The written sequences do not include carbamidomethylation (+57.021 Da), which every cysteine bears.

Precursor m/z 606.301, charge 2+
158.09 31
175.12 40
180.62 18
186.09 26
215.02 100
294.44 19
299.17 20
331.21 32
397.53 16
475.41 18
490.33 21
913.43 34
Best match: NALCGIHDGVR
Reliability: 90%
PTMs: only the fixed ones
Formula: C49H82N18O16S
Calculated monoisotopic mass: 1210.5877 Da
Species: Mycobacterium tuberculosis
Measured neutral mass: 1210.587 Da
Order not shown by the fragments: N1-A2, C4-D8, G9-V10
Peak assignments:
y1	175.12
y3	331.21
y8	913.43
b2	186.09
b3	299.17
a2	158.09

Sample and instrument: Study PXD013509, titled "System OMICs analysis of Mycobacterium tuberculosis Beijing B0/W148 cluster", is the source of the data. Sample organism: Mycobacterium tuberculosis. Sample conditions: material: cells; medium: Middlebrook 7H9 with OADC; extract: whole-cell lysate, in-gel trypsin digest. Digested with trypsin. Acquisition was done on Q Exactive.